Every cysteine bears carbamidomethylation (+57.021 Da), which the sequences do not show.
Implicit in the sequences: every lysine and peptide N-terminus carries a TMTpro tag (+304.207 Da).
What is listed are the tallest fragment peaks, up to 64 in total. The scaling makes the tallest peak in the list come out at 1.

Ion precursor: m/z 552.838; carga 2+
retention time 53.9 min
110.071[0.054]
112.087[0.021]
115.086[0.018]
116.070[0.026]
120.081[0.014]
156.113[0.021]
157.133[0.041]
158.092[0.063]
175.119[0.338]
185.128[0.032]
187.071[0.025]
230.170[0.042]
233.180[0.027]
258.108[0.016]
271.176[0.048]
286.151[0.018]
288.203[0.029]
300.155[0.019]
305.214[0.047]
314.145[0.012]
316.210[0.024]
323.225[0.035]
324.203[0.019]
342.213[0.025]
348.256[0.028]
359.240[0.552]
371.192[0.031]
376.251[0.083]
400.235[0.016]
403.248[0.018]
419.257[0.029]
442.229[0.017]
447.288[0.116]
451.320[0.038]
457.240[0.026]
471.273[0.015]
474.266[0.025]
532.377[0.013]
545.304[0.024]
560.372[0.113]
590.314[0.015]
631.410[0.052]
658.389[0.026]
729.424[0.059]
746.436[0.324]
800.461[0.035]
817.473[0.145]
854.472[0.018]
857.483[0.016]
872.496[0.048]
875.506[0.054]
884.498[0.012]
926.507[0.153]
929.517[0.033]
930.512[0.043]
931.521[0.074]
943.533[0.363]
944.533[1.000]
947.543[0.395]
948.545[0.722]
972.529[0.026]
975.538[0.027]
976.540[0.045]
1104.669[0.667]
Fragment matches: 175.119 is y1 | 288.203 is y2 | 359.240 is y3 | 474.266 is y4 | 545.304 is y5 | 658.389 is y6 | 729.424 is y7 | 376.251 is b1 | 447.288 is b2 | 560.372 is b3 | 631.410 is b4 | 746.436 is b5 | 817.473 is b6 | 158.092 is y1-NH3 | 271.176 is y2-NH3 | 342.213 is y3-NH3 | 457.240 is y4-NH3 | 348.256 is a1 | 532.377 is a3 | 1104.669 is p | 258.108 is int ADA | 300.155 is int LAD | 371.192 is int ALAD | 112.087 is immonium R-NH3 | 305.214 is intact tag
Call: AALADALR
P(correct): 99%
Theoretical neutral mass: 1103.6623 Da | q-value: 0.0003 | Protein match: EMAP like 2 (Eml2, A0A8L2QPN8) | Protein's organism: Rattus norvegicus | Precursor neutral mass: 1103.661 Da

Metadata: organism=Rattus norvegicus. Recorded for this sample: material: hippocampus; time: aged (70 weeks old at start); tmt mix: ethanol gavage and water gavage rats; fraction: 17. Digestion of the proteins employed trypsin. Spectrometer: Q Exactive HF.